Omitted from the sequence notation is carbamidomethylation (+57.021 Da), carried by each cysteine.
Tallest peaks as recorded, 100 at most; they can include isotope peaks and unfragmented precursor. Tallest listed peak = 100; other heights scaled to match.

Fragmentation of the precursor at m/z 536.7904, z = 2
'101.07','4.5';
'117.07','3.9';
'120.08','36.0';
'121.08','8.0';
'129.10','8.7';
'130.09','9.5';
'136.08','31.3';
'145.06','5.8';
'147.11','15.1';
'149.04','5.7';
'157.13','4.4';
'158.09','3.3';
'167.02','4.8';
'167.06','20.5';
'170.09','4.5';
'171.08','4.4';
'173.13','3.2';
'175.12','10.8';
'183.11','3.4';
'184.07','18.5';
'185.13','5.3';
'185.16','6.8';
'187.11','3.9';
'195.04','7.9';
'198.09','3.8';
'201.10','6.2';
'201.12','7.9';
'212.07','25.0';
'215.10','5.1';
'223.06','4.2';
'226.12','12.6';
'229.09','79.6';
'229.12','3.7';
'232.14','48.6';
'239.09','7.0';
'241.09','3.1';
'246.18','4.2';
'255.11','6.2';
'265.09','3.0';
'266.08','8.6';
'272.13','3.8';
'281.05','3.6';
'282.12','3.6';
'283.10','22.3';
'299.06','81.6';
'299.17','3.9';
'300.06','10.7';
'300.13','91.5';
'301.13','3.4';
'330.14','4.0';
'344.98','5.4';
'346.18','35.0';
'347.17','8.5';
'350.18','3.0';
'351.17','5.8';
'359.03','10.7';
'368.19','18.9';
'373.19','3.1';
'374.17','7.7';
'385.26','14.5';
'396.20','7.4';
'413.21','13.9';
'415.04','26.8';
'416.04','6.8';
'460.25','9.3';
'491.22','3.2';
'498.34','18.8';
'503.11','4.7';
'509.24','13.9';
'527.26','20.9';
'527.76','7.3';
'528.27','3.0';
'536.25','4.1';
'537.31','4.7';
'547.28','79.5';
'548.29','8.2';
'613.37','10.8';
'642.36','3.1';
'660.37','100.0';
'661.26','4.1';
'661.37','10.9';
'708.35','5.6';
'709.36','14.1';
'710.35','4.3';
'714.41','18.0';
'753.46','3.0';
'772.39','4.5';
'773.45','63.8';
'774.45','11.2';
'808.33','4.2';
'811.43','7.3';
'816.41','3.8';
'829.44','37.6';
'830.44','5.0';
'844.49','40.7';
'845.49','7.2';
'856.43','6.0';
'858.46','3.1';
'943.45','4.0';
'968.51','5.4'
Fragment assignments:
| m/z | ion |
|---|---|
| 175.12 | y1 +R |
| 232.14 | y2 +G |
| 347.17 | y3 +D |
| 460.25 | y4 +I |
| 547.28 | y5 +S |
| 660.37 | y6 +I |
| 773.45 | y7 +L |
| 844.49 | y8 +A |
| 229.09 | b2 +NN |
| 300.13 | b3 +A |
| 413.21 | b4 +L |
| 158.09 | y1-NH3 |
| 330.14 | y3-NH3 |
| 642.36 | y6-H2O |
| 212.07 | b2-NH3 |
| 282.12 | b3-H2O |
| 283.10 | b3-NH3 |
| 201.10 | a2 |
| 272.13 | a3 |
| 157.13 | internal-AL-CO |
| 173.13 | internal-IS-CO |
| 183.11 | internal-IS-H2O |
| 185.13 | internal-AL |
| 201.12 | internal-IS |
| 299.17 | internal-NAL |
| 301.13 | b3 M+1 |
| 548.29 | y5 M+1 |
| 661.37 | y6 M+1 |
| 774.45 | y7 M+1 |
| 845.49 | y8 M+1 |
Peptide candidates:
1) NNALISIDGR (prob. 99%)
Share of listed intensity explained: 49%
Bond coverage: 8 of 9
Protein match: Dirigent protein (AXG93_3017s1250, A0A176WJ35)
Protein positions: 61-70
Species: Marchantia polymorpha
Precursor neutral mass: 1071.566 Da
Order not shown by the fragments: none

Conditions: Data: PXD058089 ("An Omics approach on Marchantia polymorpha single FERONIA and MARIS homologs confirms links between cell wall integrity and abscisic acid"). The material is from Marchantia polymorpha. Recorded for this sample: run type: fraction series; material: thallus with rhizoids; pooled conditions: Tak-1, Tak-2, Mpfer-1, Mpmri-1; extract: strong cation exchange fractionation; fraction: SCX fraction 5. The enzyme used for digestion was trypsin. MS/MS on Q Exactive Plus, fragmentation by HCD.